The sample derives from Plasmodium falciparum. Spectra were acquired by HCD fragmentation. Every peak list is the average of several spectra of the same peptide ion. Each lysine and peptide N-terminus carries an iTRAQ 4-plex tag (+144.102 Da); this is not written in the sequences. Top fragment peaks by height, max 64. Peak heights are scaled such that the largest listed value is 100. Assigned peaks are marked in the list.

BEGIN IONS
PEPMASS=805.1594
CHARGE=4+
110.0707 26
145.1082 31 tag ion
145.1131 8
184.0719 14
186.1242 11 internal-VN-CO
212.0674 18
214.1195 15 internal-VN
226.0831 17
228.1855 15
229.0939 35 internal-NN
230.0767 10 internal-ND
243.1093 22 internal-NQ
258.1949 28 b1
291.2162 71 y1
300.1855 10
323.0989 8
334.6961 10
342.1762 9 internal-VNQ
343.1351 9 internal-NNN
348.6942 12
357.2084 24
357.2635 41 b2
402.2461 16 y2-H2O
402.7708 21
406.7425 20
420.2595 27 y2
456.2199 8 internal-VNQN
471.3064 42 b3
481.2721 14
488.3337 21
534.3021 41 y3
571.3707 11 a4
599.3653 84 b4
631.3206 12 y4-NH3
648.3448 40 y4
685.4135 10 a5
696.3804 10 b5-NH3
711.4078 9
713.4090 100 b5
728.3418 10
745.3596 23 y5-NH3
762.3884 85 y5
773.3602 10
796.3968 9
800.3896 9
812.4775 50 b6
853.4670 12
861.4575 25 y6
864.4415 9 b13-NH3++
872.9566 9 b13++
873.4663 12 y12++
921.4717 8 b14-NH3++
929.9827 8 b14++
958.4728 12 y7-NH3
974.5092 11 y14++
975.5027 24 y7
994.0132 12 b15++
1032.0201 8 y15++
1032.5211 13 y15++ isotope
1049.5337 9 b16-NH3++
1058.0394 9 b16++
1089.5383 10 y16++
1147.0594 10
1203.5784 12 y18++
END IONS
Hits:
1. IVNQNVNNDDTTKNQQQNVNNNEK: 99%
Mods: only the fixed ones; Monoisotopic mass: 3216.6085 Da; Explained intensity: 77%